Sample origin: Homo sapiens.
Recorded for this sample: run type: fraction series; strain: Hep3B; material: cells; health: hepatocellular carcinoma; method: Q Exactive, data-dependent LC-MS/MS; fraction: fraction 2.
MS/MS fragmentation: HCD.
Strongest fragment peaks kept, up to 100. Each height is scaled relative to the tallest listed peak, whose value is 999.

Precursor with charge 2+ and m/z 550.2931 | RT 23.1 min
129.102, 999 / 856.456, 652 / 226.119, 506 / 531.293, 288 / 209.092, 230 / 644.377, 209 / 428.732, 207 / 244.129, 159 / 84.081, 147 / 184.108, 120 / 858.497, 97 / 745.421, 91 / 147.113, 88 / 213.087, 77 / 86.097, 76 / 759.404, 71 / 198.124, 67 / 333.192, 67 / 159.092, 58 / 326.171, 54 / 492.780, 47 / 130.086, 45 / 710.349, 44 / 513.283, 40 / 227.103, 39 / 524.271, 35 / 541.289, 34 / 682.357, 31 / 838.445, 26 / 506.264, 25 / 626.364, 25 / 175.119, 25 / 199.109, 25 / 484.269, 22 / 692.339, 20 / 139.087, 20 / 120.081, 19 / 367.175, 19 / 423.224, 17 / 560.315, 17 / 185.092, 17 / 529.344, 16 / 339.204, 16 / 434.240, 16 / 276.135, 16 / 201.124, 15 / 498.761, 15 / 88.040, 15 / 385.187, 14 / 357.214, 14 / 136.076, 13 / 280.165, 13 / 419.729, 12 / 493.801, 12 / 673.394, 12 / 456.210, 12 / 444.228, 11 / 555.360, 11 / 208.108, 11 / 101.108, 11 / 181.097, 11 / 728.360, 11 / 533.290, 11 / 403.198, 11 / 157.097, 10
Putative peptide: DKPDLPTWK (fairly high)
Formula: C51H78N12O15
Calculated monoisotopic mass: 1098.5710 Da
Intensity explained: 81%
Backbone bonds with an ion: 8 of 8
Precursor neutral mass: 1098.572 Da
Order taken from the database: none
What each peak is:
129.102 → y1-H2O
856.456 → y7
226.119 → b2-H2O
531.293 → y4
644.377 → y5
428.732 → y7^2
244.129 → b2
84.081 → imm(K-NH3)
147.113 → y1
213.087 → int PD
86.097 → imm(L/I)
759.404 → y6
333.192 → y2
159.092 → imm(W)
326.171 → int PDL
492.780 → y8^2
130.086 → y1-NH3
710.349 → int PDLPTW
513.283 → y4-H2O
227.103 → b2-NH3
524.271 → int PDLPT
541.289 → parent-H2O^2
838.445 → y7-H2O
626.364 → y5-H2O
199.109 → int PT
484.269 → y8-NH3^2
367.175 → int PTW-H2O
423.224 → int PDLP
185.092 → int PD-CO
434.240 → y3
88.040 → a1
385.187 → int PTW
419.729 → y7-H2O^2
456.210 → b4
101.108 → imm(K)
181.097 → int PT-H2O